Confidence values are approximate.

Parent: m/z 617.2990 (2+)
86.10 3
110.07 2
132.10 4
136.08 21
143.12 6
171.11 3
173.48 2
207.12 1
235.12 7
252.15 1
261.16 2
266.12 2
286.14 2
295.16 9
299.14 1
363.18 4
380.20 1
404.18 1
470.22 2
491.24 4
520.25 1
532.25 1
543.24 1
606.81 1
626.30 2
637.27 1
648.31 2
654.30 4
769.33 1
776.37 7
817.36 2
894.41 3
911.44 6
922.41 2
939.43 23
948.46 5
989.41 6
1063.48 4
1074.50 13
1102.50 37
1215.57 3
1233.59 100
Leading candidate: GLDPHQQYYI
Probability: 99%
Mods: none
Chemical formula: C57H80N14O17
Monoisotopic mass: 1232.5826 Da
Cleavages seen: 7 of 9
Precursor neutral mass: 1232.583 Da
Residues the ladder does not order: G1-L2, P4-H5
Matched peaks: 86.10: imm L/I, 110.07: imm H, 132.10: y1, 136.08: imm Y, 143.12: a2, 171.11: b2, 207.12: internal PH-CO, 235.12: internal PH, 266.12: internal HQ, 286.14: b3, 295.16: y2, 363.18: internal PHQ, 470.22: b8++, 491.24: internal PHQQ, 520.25: b5, 532.25: y8++, 543.24: b9-NH3++, 648.31: b6, 654.30: internal PHQQY, 776.37: b7, 817.36: internal PHQQYY, 911.44: a8, 922.41: b8-NH3, 939.43: b8, 948.46: y7, 1063.48: y8, 1074.50: a9, 1102.50: b9, 1233.59: precursor

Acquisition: The sample was taken from Homo sapiens. The peptides under study were measured in the absence of a protease digestion step. The experiment used Orbitrap Fusion as its mass spectrometer.